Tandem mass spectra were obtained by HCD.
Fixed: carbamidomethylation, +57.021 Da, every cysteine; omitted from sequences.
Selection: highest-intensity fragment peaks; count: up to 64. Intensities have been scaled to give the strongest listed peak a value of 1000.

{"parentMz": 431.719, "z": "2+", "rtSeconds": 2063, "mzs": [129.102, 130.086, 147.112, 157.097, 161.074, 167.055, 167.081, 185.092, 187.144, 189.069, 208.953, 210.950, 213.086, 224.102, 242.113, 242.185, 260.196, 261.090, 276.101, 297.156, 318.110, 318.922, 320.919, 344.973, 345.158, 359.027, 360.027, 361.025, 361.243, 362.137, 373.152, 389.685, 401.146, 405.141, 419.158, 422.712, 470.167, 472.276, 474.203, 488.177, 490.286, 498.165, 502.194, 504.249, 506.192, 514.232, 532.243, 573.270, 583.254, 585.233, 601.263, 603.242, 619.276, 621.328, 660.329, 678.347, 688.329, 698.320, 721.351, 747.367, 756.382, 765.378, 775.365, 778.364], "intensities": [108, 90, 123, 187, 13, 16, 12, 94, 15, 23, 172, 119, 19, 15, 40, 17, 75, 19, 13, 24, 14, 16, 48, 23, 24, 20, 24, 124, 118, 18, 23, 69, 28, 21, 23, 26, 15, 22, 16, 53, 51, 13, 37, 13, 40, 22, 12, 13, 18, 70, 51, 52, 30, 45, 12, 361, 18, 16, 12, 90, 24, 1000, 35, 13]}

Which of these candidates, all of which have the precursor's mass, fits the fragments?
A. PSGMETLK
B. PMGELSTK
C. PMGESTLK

Result: A, PSGMETLK. Matched b and y ions per candidate: 12 for A, 2 for B and 6 for C.

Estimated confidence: 99%
Ion assignments:
y1-H2O+	129.102
y1-NH3+	130.086
y1+	147.112
a2+	157.097
int. GM-CO	161.074
b2-H2O+	167.081
b2+	185.092
int. GM	189.069
b3-H2O+	224.102
b3+	242.113
y2-H2O+	242.185
y2+	260.196
int. ME	261.090
int. SGM	276.101
int. GME	318.110
a4+	345.158
y3+	361.243
int. MET	362.137
b4+	373.152
int. SGME	405.141
int. GMET	419.158
prec-H2O++	422.712
y4-H2O+	472.276
a5+	474.203
y4+	490.286
b5+	502.194
b6-H2O+	585.233
b6+	603.242
y5+	621.328
y6+	678.347
b7-H2O+	698.320
y7-H2O+	747.367
y7+	765.378